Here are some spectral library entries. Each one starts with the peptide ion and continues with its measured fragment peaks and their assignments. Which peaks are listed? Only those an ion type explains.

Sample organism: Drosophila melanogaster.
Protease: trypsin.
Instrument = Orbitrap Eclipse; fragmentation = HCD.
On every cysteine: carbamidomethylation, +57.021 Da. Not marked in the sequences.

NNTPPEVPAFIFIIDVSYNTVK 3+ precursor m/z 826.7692
169.097, 12 int. PA
173.128, 9 int. TV-CO
201.123, 18 int. TV
212.066, 22 b2-NH3
216.098, 15 int. NT
229.093, 69 b2
233.164, 22 int. FI-CO
246.181, 10 y2
261.160, 11 int. FI
313.114, 16 b3-NH3
316.165, 15 int. PAF
324.156, 16 int. PPE
330.141, 37 b3
347.228, 12 y3
423.223, 35 int. PPEV
461.272, 24 y4
576.315, 20 y10^2
591.312, 13 int. PPEVPA
624.334, 21 y5
711.368, 42 y6
734.345, 9 b7-H2O
752.356, 42 b7
810.432, 37 y7
907.442, 13 y8-H2O
920.445, 24 b9
925.462, 79 y8
1021.527, 13 y9-NH3
1038.544, 100 y9
1050.486, 14 b10-NH3
1067.514, 24 b10
1068.522, 25 b10 isotope
1151.627, 31 y10
1152.629, 37 y10 isotope
1298.700, 32 y11
Match probability: 0.99

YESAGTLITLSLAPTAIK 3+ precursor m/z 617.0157
252.134, 10 int. APT-H2O
254.150, 10 int. GTL-H2O
260.197, 8 y2
265.118, 38 a2
270.145, 21 int. APT
272.160, 9 int. GTL
293.113, 25 b2
331.234, 10 y3
341.181, 13 int. APTA
380.146, 9 b3
383.229, 13 int. LAPT
529.335, 87 y5
591.241, 15 b6-H2O
600.372, 66 y6
609.253, 13 b6
704.325, 23 b7-H2O
713.455, 38 y7
722.335, 19 b7
800.487, 100 y8
817.410, 10 b8-H2O
913.570, 23 y9
918.457, 12 b9-H2O
1014.618, 36 y10
Match probability: 0.99

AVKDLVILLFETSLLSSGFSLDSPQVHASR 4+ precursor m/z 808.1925
173.128, 18 int. SL-CO
183.113, 27 int. SL-H2O
199.180, 16 int. IL-CO
201.123, 35 int. SL
227.175, 16 int. IL
262.151, 19 y2
277.118, 36 int. FE
288.154, 15 int. LSS
333.188, 17 y3
357.214, 17 int. KDL
426.782, 19 b8^2
441.232, 30 y8^2
470.247, 57 y4
527.322, 17 b5
626.382, 23 b6
739.470, 74 b7
744.360, 17 y14^2
787.883, 38 y15^2
788.378, 49 y15^2 isotope
794.423, 57 y7
844.421, 53 y16^2
852.553, 70 b8
881.456, 94 y8
965.635, 46 b9
996.483, 100 y9
1109.568, 31 y10
1189.601, 20 y22^2
1196.600, 64 y11
1400.682, 20 y13
1574.753, 38 y15
Match probability: 0.99

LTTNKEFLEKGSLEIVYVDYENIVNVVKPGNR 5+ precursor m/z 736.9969
187.143, 7 a2
215.139, 11 b2
228.134, 5 int. NI
235.144, 28 int. VY-CO
244.092, 6 int. EN
251.102, 9 int. DY-CO
263.139, 12 int. VY
279.098, 6 int. DY
293.112, 5 int. YE
313.187, 5 int. VNV
327.202, 5 int. NIV
378.165, 12 int. YVD
407.155, 5 int. YEN
408.138, 5 int. DYE
442.257, 4 y8^2
443.235, 75 y4
491.792, 11 y9^2
522.182, 7 int. DYEN
548.336, 4 y10^2
548.837, 4 y10^2 isotope
571.330, 29 y5
605.356, 20 y11^2
661.367, 6 y12-NH3^2
669.358, 5 b6-H2O
669.877, 32 y12^2
670.392, 32 y6
687.367, 10 b6
722.394, 5 b13-H2O^2
751.408, 51 y13^2
769.467, 11 y7
786.916, 8 b14-H2O^2
795.920, 62 b14^2
799.918, 5 y14-H2O^2
800.411, 9 y14-NH3^2
808.921, 100 y14^2
834.439, 13 b7
843.455, 12 b15-H2O^2
849.451, 5 y15-H2O^2
852.462, 69 b15^2
858.455, 54 y15^2
866.477, 6 y8-NH3
883.508, 37 y8
892.989, 6 b16-H2O^2
893.492, 10 b16-H2O^2 isotope
901.996, 38 b16^2
939.987, 44 y16^2
947.516, 13 b8
965.547, 6 y9-NH3
982.577, 40 y9
1076.559, 16 b9
1090.576, 5 b19^2
1091.075, 10 b19^2 isotope
1095.662, 5 y10
1209.705, 10 y11
Match probability: 0.99

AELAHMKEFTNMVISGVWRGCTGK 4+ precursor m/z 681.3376
159.076, 8 int. TG
159.091, 35 imm W
173.092, 29 a2
183.113, 12 int. IS-H2O
186.124, 9 y2-H2O
201.087, 40 b2
201.124, 11 int. IS
204.134, 12 y2
209.102, 10 int. AH
216.098, 14 int. TN
231.116, 8 int. MV
246.091, 7 int. NM
314.171, 17 b3
345.160, 9 int. NMV
347.136, 9 int. TNM
510.755, 11 y9^2
522.270, 8 b5
554.272, 54 y10^2
570.777, 9 b10-H2O^2
603.043, 8 y21^4
610.813, 100 y11^2
628.291, 10 b11-NH3^2
653.310, 8 b6
660.347, 65 y12^2
663.575, 11 y23^4
693.816, 10 b12-NH3^2
702.326, 13 b12^2
725.870, 31 y13^2
780.049, 10 y20^3
780.379, 22 y20^3 isotope
782.890, 34 y14^2
803.724, 17 y21^3
833.409, 18 y15^2
841.421, 13 y22^3
864.415, 21 y7
892.423, 9 b8-H2O
963.479, 10 y8
971.464, 19 y17^2
1020.498, 19 y9
1107.533, 57 y10
1140.552, 8 b10-H2O
1220.621, 30 y11
1319.699, 10 y12
Match probability: 0.99

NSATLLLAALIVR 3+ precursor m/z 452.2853
157.133, 16 int. LA-CO
174.087, 7 a2
175.118, 39 y1
184.072, 4 b2-H2O
185.128, 13 int. LA
185.164, 4 int. IV-CO
199.180, 12 int. LL-CO
202.082, 12 b2
213.159, 4 int. IV
227.175, 12 int. LL
250.680, 5 y4^2
256.166, 12 int. LAA
257.161, 11 y2-NH3
268.166, 7 int. ATL-H2O
273.119, 8 b3
274.187, 22 y2
286.176, 4 int. ATL
356.156, 25 b4-H2O
369.248, 8 int. LLAA
370.247, 5 y3-NH3
374.166, 12 b4
387.271, 77 y3
469.240, 27 b5-H2O
487.250, 12 b5
500.354, 71 y4
571.392, 94 y5
572.342, 6 a6
582.324, 16 b6-H2O
583.310, 12 b6-NH3
600.334, 23 b6
642.428, 100 y6
695.405, 6 b7-H2O
696.389, 9 b7-NH3
713.416, 7 b7
755.512, 38 y7
868.596, 7 y8
Match probability: 0.99